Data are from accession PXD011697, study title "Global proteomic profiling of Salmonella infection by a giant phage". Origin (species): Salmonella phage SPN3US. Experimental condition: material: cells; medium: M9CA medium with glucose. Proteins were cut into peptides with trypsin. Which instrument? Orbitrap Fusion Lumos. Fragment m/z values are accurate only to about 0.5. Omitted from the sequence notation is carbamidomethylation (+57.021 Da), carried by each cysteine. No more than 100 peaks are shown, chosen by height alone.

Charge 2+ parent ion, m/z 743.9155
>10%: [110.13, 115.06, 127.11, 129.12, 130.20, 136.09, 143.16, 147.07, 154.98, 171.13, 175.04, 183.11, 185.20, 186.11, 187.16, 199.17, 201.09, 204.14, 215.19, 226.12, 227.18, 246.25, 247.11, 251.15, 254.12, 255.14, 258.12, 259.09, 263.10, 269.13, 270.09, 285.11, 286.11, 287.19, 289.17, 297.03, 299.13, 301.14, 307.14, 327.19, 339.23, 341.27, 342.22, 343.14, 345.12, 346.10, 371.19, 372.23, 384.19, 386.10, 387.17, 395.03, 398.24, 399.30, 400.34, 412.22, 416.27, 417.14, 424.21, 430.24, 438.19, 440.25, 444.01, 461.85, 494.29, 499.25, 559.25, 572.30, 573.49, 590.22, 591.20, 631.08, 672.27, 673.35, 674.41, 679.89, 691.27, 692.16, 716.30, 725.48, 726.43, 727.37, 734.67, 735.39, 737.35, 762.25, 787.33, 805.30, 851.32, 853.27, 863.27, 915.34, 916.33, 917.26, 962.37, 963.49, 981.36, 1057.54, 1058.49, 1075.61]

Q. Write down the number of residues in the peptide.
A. The peptide is 14 residues long.

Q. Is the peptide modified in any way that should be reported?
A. No, nothing to report.

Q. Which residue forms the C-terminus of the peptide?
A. R = arginine.

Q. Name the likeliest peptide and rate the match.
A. LLNALVTGDKEASR (firm, 99%)

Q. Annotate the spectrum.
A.
ion	m/z
y1	175.04
y5	590.22
y7	762.25
y8	863.27
y9	962.37
y10	1075.61
y12++	631.08
b2	227.18
b3	341.27
b4	412.22
b7	725.48
b4-NH3	395.03
a2	199.17
a4	384.19
y9 isotope	963.49

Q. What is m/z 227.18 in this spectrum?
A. m/z 227.18 represents b2, namely the first 2 residues (LL), charge 1+.

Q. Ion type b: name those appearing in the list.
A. b2, b3, b4 and b7.